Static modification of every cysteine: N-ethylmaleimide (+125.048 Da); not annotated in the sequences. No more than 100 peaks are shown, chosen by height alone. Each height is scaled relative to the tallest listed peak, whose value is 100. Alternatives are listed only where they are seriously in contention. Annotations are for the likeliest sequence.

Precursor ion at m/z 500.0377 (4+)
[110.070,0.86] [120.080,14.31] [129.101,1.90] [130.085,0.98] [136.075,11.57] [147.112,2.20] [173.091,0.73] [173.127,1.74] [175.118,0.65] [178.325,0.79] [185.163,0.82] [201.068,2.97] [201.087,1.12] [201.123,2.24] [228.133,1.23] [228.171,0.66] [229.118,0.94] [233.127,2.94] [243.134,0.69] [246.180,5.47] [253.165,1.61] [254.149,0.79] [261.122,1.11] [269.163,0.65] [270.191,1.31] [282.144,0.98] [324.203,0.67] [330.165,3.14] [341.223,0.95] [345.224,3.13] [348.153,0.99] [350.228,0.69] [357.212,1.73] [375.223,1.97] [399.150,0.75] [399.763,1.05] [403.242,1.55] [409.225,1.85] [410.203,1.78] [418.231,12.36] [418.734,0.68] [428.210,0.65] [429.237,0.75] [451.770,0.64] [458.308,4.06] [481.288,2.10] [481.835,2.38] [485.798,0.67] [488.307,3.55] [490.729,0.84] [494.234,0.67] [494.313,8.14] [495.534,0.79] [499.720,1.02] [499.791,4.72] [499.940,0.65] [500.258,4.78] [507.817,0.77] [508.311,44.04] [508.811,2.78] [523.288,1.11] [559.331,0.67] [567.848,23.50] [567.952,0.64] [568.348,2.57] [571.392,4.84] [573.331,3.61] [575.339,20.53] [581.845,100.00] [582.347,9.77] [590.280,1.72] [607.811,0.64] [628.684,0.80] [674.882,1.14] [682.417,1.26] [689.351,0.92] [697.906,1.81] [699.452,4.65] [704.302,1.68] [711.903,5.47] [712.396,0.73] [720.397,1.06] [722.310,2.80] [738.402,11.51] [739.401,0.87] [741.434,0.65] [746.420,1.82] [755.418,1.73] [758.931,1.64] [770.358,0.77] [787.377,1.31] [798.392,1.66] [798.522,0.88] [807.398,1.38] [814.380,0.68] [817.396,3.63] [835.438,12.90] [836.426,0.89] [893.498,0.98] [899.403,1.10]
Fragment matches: 147.11 (y1 +K), 246.18 (y2 +V), 375.22 (y3 +E), 488.31 (y4 +L), 575.34 (y5 +S), 738.40 (y6 +Y), 418.23 (y7²⁺ +P), 674.88 (y11²⁺), 758.93 (y13²⁺ +PA), 628.68 (y16³⁺ +RPN), 270.19 (b2 +IR), 481.29 (b4 +PN), 403.24 (b7²⁺ +PAR), 269.16 (b7³⁺), 451.77 (b8²⁺ +P), 508.31 (b9²⁺ +L), 581.85 (b10²⁺ +F), 711.90 (b12²⁺ +PY), 755.42 (b13²⁺ +S), 129.10 (y1-H2O), 130.09 (y1-NH3), 228.17 (y2-H2O), 357.21 (y3-H2O), 720.40 (y6-H2O), 409.23 (y7-H2O²⁺), 253.17 (b2-NH3), 175.12 (b3-H2O²⁺), 573.33 (b10-NH3²⁺), 746.42 (b13-H2O²⁺), 495.53 (precursor-H2O⁴⁺), 173.13 (internal-SL-CO), 201.12 (internal-SL), 229.12 (internal-EV), 233.13 (internal-PY-CO), 243.13 (internal-LE), 261.12 (internal-PY), 330.17 (internal-SLE), 348.15 (internal-PYS), 590.28 (internal-PYSLE), 689.35 (internal-PYSLEV), 120.08 (immonium F), 136.08 (immonium Y), 418.73 (y7²⁺ 13C), 508.81 (b9²⁺ 13C), 582.35 (b10²⁺ 13C), 739.40 (y6 13C)
Shortlist:
1. IRPNPARPLFPYSLEVK | 99%
Molecular formula: C94H149N25O23; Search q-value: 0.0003; Order not shown by the fragments: P3-N4, P5-A6
Probable second peptide in the scan: EAVQILGLR (2+, m/z 499.80): 201.09 (b2), 345.22 (y3), 428.21 (b4), 458.31 (y4), 571.39 (y5), 699.45 (y6), 798.52 (y7)

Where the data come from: Species listed for the study: Yarrowia lipolytica and Rhodotorula toruloides. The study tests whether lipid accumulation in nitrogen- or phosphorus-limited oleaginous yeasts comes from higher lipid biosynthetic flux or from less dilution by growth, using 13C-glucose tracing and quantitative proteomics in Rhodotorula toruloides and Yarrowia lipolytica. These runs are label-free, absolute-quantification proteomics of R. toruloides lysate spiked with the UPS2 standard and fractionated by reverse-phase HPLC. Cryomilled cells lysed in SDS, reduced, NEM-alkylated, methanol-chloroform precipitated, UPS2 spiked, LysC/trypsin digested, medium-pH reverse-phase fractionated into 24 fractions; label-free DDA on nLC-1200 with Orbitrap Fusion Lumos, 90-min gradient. Sample conditions: strain: IFO0880; material: cells; method: label-free data-dependent acquisition, Orbitrap Fusion Lumos. Protease for the digest: trypsin. Fragmented using HCD.